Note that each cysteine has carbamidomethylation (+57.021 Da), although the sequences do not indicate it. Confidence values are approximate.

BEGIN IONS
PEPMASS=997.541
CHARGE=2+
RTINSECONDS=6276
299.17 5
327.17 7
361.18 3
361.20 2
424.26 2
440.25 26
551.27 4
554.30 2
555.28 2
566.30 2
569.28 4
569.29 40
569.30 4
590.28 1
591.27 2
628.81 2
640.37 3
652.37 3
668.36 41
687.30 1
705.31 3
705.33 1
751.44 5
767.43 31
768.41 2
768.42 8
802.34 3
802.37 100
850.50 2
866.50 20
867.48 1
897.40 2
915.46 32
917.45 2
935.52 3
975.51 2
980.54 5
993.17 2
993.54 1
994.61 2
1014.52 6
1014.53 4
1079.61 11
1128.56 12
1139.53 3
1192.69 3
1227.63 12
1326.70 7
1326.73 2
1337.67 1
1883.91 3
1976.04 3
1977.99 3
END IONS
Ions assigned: 361.18 = y3; 591.27 = y5; 705.31 = y6; 802.37 = y7; 915.46 = y8; 1014.52 = y9; 1128.56 = y10; 1227.63 = y11; 1326.70 = y12; 327.17 = b3; 440.25 = b4; 569.29 = b5; 668.36 = b6; 767.43 = b7; 866.50 = b8; 980.54 = b9; 1079.61 = b10; 1192.69 = b11; 687.30 = y6-H2O; 299.17 = a3
Candidates:
  [Formyl]-ANILEVVVNVIPNTEGER | good
Formula: C86H144N24O30
Theoretical neutral mass: 1993.0480 Da
Backbone bonds with an ion: 12 of 17
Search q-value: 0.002

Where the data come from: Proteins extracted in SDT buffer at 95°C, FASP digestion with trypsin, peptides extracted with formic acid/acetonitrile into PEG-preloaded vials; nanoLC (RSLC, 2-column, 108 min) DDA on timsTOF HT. Proteolysis was carried out with trypsin. Instrument: timsTOF HT.